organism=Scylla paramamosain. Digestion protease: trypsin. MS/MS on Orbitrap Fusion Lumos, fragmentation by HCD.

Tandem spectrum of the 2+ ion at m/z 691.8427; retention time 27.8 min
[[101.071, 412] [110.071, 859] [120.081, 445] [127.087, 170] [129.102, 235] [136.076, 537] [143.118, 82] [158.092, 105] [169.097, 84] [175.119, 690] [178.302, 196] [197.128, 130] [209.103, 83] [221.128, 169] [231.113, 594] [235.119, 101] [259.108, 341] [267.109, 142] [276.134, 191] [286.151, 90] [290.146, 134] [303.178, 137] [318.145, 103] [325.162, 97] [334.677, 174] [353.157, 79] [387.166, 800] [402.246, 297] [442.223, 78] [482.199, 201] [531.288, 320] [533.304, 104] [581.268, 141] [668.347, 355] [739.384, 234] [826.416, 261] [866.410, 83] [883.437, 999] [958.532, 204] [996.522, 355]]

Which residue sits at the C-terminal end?
Arginine, R.

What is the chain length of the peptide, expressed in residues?
12 amino acid residues.

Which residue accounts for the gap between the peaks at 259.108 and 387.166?
The gap is 128.058, which matches glutamine (Q), residue mass 128.059.

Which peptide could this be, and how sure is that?
(pyro)-QFQLGSAHEVQR
Conf.: 0.99

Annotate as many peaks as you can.
101.071 imm. Q; 110.071 imm. H; 120.081 imm. F; 158.092 y(1)-NH3; 175.119 y(1); 209.103 int(AH); 231.113 a(2); 259.108 b(2); 267.109 int(HE); 276.134 int(FQ); 286.151 y(2)-NH3; 303.178 y(2); 353.157 int(GSAH); 387.166 b(3); 402.246 y(3); 442.223 y(8)++; 531.288 y(4); 668.347 y(5); 739.384 y(6); 826.416 y(7); 866.410 y(8)-NH3; 883.437 y(8); 996.522 y(9)

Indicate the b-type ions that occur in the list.
b2 and b3.

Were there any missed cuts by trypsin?
No.

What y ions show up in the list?
y1, y2, y3, y4, y5, y6, y7, y8 and y9.